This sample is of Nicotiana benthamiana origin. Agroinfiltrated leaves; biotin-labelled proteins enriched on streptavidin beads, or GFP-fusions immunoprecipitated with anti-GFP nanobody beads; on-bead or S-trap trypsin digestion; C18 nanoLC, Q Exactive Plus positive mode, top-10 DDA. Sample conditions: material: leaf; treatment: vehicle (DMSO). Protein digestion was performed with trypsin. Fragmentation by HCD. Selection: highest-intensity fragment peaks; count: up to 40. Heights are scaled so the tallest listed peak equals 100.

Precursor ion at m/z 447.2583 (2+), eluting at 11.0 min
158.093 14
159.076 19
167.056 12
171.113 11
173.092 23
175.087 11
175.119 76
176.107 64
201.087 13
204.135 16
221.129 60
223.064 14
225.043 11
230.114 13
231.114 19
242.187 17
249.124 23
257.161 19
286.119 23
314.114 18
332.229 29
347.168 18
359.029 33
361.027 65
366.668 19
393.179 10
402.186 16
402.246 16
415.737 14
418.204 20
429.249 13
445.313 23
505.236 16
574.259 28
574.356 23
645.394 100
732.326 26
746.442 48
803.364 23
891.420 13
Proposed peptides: {"FTAEIKGK": "99%"}
Mods: none; Molecular formula: C41H68N10O12; Monoisotopic mass: 892.5018 Da; Bond coverage: 6 of 7; Order not fixed by the main ion series: G7-K8
Fragment assignments:
204.135,y2
221.129,a2
231.114,b2-H2O
249.124,b2
332.229,y3
445.313,y4
574.356,y5
645.394,y6
746.442,y7